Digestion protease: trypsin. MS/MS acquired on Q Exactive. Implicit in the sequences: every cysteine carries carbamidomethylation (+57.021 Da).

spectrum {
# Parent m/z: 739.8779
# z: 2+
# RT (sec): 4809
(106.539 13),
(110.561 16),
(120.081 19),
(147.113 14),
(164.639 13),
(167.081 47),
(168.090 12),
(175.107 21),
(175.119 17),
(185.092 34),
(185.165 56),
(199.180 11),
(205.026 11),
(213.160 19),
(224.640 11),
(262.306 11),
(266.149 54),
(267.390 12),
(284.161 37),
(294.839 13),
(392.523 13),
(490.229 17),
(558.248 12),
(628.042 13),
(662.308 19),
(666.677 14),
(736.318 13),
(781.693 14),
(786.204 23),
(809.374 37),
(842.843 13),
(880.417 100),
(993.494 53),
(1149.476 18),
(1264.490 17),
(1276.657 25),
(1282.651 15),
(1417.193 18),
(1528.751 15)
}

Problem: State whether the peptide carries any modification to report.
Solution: Nope.

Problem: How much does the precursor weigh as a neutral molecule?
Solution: Neutral mass: 1477.741 Da; formula: (m/z − 1.00728) × 2.

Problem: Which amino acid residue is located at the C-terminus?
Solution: R, arginine.

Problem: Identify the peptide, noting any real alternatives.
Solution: TTPSVIAFTAEGER
Match probability: 99%

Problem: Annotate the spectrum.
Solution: y8 = 880.417, int(PSV-18) = 266.149, y9 = 993.494, y7 = 809.374, int(PSV) = 284.161, b2-18 = 185.092, y12 = 1276.657, a2 = 175.107, immonium F = 120.081, y6 = 662.308, y4 = 490.229, y1 = 175.119

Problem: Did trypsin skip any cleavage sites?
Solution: No missed sites.

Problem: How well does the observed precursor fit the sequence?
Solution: Using the theoretical m/z of 739.8779, one obtains an error of 0.0 ppm.

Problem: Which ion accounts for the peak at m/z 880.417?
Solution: What appears at m/z 880.417 is y8, namely the last 8 residues (AFTAEGER), charge 1+.